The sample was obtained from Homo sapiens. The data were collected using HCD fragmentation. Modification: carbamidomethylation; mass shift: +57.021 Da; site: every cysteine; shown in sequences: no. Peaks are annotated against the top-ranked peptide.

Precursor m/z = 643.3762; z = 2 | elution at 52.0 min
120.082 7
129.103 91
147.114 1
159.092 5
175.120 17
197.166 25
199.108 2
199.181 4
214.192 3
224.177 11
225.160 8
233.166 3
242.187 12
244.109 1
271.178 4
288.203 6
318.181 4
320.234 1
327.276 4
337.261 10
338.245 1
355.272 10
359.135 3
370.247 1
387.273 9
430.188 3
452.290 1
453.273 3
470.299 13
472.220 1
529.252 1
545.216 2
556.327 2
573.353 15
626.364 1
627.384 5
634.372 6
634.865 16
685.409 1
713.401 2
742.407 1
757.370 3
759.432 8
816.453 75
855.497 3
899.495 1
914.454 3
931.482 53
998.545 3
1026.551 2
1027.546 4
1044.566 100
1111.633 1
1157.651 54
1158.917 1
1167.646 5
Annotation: 175.12 y1+ +R | 288.20 y2+ +I | 387.27 y3+ +V | 573.35 y4+ +W | 759.43 y5+ +W | 816.45 y6+ +G | 931.48 y7+ +D | 1044.57 y8+ +L | 1157.65 y9+ +L | 242.19 b2+ +KL | 355.27 b3+ +L | 470.30 b4+ +D | 713.40 b6+ +GW | 998.55 b8+ +WV | 1111.63 b9+ +I | 271.18 y2-NH3+ | 370.25 y3-NH3+ | 742.41 y5-NH3+ | 914.45 y7-NH3+ | 1026.55 y8-H2O+ | 1027.55 y8-NH3+ | 224.18 b2-H2O+ | 225.16 b2-NH3+ | 337.26 b3-H2O+ | 338.25 b3-NH3+ | 452.29 b4-H2O+ | 453.27 b4-NH3+ | 214.19 a2+ | 327.28 a3+ | 685.41 a6+ | 634.37 prec-H2O++ | 634.87 prec-NH3++ | 244.11 int GW | 359.14 int DGW | 430.19 int GWW | 472.22 int LDGW | 545.22 int DGWW | 159.09 imm(W)
Leading candidate: KLLDGWWVIR (confidence 99%)
Modifications: none | Chemical formula: C63H96N16O13 | Calculated monoisotopic mass: 1284.7343 Da | Precursor neutral mass: 1284.738 Da | Order not fixed by the main ion series: none